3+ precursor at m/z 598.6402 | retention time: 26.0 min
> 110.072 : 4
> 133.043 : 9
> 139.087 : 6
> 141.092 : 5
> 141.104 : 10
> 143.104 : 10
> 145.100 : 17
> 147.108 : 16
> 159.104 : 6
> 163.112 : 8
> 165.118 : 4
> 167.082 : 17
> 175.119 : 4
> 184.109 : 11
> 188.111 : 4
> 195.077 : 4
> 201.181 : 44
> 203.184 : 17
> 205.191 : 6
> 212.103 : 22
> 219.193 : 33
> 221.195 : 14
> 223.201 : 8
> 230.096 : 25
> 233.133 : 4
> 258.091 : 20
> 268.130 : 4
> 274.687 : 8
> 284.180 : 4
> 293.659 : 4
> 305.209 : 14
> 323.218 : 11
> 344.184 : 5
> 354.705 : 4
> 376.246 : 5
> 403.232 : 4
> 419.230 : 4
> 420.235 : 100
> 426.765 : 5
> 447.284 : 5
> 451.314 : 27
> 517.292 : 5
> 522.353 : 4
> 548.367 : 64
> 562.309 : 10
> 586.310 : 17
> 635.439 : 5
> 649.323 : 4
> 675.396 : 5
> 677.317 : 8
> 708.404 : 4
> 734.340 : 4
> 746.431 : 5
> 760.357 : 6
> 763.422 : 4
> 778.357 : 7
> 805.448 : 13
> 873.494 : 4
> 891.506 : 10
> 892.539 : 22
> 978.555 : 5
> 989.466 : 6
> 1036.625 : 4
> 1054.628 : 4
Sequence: (+304.21)-DPC(+57.02)TPNPC(+57.02)PK(+304.21) 99%
Formula: C62[13C]14H124N20[15N]2O23S2
Calculated monoisotopic mass: 1792.9061 Da
Matched intensity: 38%
Bond coverage: 8 of 9
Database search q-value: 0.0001
Order not fixed by the main ion series: P5-N6
Annotation:
immonium C(cam)	133.043
y2(2+)	274.687
whole tag	305.209
y3(2+)	354.705
y4(2+)	403.232
b1	420.235
y1	451.314
b2	517.292
y2	548.367
a3	649.323
b3	677.317
y3	708.404
b4-H2O	760.357
b4	778.357
y4	805.448
b6	989.466

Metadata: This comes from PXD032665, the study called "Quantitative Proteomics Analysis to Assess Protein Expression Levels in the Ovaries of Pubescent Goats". Organism of origin: Capra hircus. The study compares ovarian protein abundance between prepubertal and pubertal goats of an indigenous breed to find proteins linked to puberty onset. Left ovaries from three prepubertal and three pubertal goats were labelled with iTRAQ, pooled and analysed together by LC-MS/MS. Conditions of this sample: strain: Anhui white goat; material: ovary; itraq mix: prepubertal and pubertal ovaries. The digesting enzyme was trypsin. Mass spectrometer: Q Exactive HF.